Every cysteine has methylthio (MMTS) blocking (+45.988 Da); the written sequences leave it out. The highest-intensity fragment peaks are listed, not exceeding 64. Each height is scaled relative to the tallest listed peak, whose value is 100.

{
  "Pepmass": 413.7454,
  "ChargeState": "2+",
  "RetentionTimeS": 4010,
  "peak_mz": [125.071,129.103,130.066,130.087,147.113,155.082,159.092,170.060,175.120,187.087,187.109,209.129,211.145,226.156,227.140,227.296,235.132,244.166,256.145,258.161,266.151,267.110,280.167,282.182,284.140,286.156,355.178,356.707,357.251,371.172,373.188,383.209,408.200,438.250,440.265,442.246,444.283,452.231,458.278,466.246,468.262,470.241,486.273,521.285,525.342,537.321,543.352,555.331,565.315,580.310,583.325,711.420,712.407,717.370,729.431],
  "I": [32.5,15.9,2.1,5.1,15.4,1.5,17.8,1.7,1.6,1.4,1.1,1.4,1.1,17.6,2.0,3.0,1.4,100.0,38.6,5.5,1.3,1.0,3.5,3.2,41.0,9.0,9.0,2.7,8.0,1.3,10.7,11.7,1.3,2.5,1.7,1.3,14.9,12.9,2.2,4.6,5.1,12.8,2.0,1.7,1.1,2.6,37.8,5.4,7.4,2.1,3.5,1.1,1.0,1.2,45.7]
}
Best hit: PWVSLPK (near certain)
Precursor error: +1.7 ppm
Annotation: y1 147.113 | y2 244.166 | y3 357.251 | y4 444.283 | y5 543.352 | y6 729.431 | b2 284.140 | b3 383.209 | b4 470.241 | b5 583.325 | y1-H2O 129.103 | y1-NH3 130.087 | y2-H2O 226.156 | y2-NH3 227.140 | y5-H2O 525.342 | y6-H2O 711.420 | y6-NH3 712.407 | y6-NH3²⁺ 356.707 | b4-H2O 452.231 | b5-H2O 565.315 | a2 256.145 | a4 442.246 | a5 555.331 | int(VS) 187.109 | int(LP) 211.145 | int(WV-CO) 258.161 | int(WV) 286.156 | int(WVS-H2O) 355.178 | int(WVS) 373.188 | int(WVSL) 486.273 | imm. W 159.092

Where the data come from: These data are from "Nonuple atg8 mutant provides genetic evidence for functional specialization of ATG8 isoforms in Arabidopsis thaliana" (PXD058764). Sample origin: Arabidopsis thaliana. Experimental condition: strain: Col-0; material: seedlings, 7-day-old; extract: streptavidin pull-down of biotinylated proteins, on-bead trypsin digest. Digest: trypsin. MS/MS on Orbitrap Exploris 480, fragmentation by HCD.